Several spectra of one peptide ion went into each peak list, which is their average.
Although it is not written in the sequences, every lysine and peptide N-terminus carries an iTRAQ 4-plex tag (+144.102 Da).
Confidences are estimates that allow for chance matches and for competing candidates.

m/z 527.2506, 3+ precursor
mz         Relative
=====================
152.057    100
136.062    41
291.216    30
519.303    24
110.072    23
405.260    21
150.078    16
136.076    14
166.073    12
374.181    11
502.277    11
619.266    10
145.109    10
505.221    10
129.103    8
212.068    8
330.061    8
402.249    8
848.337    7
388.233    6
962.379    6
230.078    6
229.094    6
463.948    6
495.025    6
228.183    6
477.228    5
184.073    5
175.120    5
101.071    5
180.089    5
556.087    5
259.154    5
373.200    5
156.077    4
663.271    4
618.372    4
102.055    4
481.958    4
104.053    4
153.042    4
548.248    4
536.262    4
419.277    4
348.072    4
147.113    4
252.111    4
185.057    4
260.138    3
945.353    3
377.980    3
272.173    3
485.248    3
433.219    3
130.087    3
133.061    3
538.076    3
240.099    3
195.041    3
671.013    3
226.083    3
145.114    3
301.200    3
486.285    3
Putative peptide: DNMNNDNVNNK [secure]
Molecular formula: C56[13C]6H102N20[15N]2O24S | Calculated monoisotopic mass: 1578.7300 Da | Cleavages seen: 9 of 10
What each peak is: 291.216 [y1], 519.303 [y3], 405.260 [y2], 374.181 [b2], 502.277 [y3-NH3], 619.266 [b4], 145.109 [intact tag], 505.221 [b3], 848.337 [b6], 388.233 [y2-NH3], 962.379 [b7], 477.228 [a3], 618.372 [y4], 104.053 [immonium M], 260.138 [b1], 945.353 [b7-NH3]

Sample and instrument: The sample is from Plasmodium falciparum. Peptides were fragmented with HCD.